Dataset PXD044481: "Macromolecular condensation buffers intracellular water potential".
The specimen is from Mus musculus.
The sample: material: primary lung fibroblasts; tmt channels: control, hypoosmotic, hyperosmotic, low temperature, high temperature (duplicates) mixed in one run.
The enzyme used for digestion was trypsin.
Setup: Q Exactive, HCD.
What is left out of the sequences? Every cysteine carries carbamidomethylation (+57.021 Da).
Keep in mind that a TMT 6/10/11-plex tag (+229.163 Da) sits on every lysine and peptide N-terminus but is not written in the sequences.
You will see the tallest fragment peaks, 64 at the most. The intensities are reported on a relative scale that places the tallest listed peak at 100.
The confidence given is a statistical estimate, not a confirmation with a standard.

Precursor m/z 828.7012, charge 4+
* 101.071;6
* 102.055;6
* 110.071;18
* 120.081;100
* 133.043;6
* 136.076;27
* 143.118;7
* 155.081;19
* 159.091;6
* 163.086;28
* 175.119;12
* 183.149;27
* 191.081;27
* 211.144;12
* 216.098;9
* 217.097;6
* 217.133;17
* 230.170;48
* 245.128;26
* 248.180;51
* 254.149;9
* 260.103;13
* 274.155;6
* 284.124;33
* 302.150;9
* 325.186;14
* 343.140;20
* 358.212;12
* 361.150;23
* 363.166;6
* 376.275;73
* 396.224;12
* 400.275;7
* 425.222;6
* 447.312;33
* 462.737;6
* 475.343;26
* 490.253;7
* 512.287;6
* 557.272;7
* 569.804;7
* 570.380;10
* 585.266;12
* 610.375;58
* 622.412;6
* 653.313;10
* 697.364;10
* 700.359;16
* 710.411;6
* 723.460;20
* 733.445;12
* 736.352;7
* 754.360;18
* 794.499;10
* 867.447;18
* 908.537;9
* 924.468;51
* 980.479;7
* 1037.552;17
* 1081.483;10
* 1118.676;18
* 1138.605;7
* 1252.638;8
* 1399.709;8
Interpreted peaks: y1 +K 376.28, y2 +A 447.31, y3 +Y 610.38, y4 +I 723.46, y5 +A 794.50, y6 +N 908.54, y8 +PL 1118.68, y11^2+ +PGF 710.41, b2 +EM 490.25, b3 +Y 653.31, b4 +T 754.36, b5 +L 867.45, b6 +G 924.47, b7 +I 1037.55, b8 +T 1138.61, b9 +N 1252.64, b10 +F 1399.71, b4-H2O 736.35, internal-PG 155.08, internal-PI-CO 183.15, internal-PI 211.14, internal-TN 216.10, internal-FP-CO 217.13, internal-FP 245.13, internal-PGE 284.12, internal-PGF 302.15, internal-PLN 325.19, internal-FPI 358.21, internal-TNF 363.17, internal-PLNA 396.22, internal-PGFPL 512.29, internal-PGEPGF 585.27, immonium E 102.06, immonium F 120.08, immonium Y 136.08, cleaved tag 230.17
Proposed sequence: EMYTLGITNFPIPGEPGFPLNAIYAK - high, 99%
PTMs: only the fixed ones | Monoisotopic mass: 3310.7718 Da | Mass error: +1.2 ppm | Matched intensity: 68% | Organism: Mus musculus | Measured neutral mass: 3310.776 Da